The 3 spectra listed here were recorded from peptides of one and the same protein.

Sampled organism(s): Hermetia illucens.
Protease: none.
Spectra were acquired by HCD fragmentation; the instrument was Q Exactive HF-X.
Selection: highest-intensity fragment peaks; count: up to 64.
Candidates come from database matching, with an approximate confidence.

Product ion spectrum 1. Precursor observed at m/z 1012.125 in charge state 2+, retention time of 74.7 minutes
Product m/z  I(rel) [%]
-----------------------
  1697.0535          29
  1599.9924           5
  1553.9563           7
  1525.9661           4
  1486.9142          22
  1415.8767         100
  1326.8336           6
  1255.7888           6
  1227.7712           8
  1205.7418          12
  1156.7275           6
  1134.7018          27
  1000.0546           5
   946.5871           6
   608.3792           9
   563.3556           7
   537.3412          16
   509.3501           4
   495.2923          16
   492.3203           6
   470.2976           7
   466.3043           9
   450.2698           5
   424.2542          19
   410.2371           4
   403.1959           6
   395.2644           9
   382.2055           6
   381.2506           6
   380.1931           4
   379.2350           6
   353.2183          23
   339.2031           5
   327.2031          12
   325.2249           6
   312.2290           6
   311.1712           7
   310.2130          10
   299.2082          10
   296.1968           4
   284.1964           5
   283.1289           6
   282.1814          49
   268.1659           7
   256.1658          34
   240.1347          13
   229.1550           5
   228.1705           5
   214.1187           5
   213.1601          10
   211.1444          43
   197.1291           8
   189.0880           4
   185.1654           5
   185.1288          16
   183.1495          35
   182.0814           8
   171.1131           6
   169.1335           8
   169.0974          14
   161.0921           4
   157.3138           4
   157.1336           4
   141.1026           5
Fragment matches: 141.10 internal AP-28, 157.13 a2, 161.09 y2, 169.10 internal AP, 169.13 internal PV-28, 171.11 internal VA, 183.15 internal PI-28, 185.13 b2, 185.17 internal LV-28, 197.13 internal PV, 211.14 internal PI, 213.16 internal LV, 214.12 internal AAA, 228.17 a3, 240.13 internal AAP, 256.17 b3, 268.17 internal APV, 282.18 internal API, 284.20 internal LVA, 299.21 a4, 310.21 internal PLV, 311.17 internal AAAP, 327.20 b4, 339.20 internal APVA, 353.22 internal AAPI, 379.24 internal PIAP, 381.25 internal IAPV, 395.26 internal IAPI, 424.25 b5, 470.30 y5, 492.32 internal PIAPI, 537.34 b6, 563.36 internal PIAPIA, 608.38 b7, 1134.70 y12, 1205.74 y13, 1415.88 y15, 1486.91 y16, 1525.97 a17, 1553.96 b17, 1599.99 y17, 1697.05 y18
Best match: IAAAPIAPIAPVARVAAPLVAA [confident]

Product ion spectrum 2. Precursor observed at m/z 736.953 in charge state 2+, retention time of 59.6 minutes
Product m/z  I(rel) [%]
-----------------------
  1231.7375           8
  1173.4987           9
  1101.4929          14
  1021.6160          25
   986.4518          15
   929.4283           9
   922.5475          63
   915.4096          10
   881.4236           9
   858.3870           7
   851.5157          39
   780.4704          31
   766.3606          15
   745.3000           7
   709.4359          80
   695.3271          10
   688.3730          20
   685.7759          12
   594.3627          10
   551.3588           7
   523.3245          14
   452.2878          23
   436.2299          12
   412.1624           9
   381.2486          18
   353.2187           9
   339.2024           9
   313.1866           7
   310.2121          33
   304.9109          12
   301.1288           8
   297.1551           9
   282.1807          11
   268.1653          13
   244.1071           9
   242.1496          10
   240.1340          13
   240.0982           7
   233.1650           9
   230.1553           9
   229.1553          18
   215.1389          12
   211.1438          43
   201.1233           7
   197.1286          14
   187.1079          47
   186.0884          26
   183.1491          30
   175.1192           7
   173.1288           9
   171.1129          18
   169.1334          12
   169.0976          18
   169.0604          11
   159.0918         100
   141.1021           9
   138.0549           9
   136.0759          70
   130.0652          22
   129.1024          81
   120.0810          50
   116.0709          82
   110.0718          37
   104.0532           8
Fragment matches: 171.11 b2, 175.12 y1, 240.13 internal AAP, 242.15 b3, 268.17 internal APV, 282.18 internal APL, 310.21 internal PLV, 313.19 internal VAAA, 339.20 b4, 353.22 internal AAPL, 381.25 internal APLV, 452.29 b5, 523.32 internal PLVAAA, 551.36 b6, 709.44 y7, 780.47 y8, 851.52 y9, 922.55 y10, 1021.62 y11
Best match: VAAPLVAAAPVAPVAR [confident]

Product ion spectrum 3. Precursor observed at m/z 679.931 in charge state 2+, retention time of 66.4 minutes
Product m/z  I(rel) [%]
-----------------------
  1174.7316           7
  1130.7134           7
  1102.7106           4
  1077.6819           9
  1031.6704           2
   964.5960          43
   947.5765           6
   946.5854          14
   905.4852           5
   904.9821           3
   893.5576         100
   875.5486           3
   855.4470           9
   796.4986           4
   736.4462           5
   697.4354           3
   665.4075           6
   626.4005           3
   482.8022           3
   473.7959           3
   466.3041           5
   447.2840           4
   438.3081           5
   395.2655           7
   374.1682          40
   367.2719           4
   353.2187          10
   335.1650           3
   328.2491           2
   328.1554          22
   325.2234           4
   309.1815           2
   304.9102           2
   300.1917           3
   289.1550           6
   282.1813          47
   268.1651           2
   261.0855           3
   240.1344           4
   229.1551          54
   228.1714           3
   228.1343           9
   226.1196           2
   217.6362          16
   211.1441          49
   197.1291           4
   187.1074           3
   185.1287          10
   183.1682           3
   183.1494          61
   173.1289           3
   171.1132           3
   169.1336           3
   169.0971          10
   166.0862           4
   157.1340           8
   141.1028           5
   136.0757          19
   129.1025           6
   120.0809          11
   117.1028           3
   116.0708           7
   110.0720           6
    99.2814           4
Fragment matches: 141.10 internal AP-28, 157.13 a2, 169.10 internal AP, 169.13 internal PV-28, 171.11 internal VA, 185.13 b2, 197.13 internal PV, 211.14 y2-18, 229.16 y2, 240.13 internal AAP, 268.17 internal APV, 282.18 b3, 300.19 y3, 353.22 y4-18, 367.27 a4, 395.27 b4, 438.31 a5, 447.28 y9^2, 466.30 b5, 482.80 y10^2, 626.40 y6, 697.44 y7, 796.50 y8, 893.56 y9, 947.58 y10-17, 964.60 y10, 1077.68 y11, 1102.71 a12, 1130.71 b12, 1174.73 y12
Best match: IAPIAPVARVAAPL [confident]

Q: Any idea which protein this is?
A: Uncharacterized protein (HERILL_LOCUS13490, A0A7R8Z003).

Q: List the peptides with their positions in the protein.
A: IAAAPIAPIAPVARVAAPLVAA (60-81), IAPIAPVARVAAPL (65-78), VAAPLVAAAPVAPVAR (74-89).

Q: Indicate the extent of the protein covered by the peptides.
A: Coverage by residue: 30 of 154 (19%).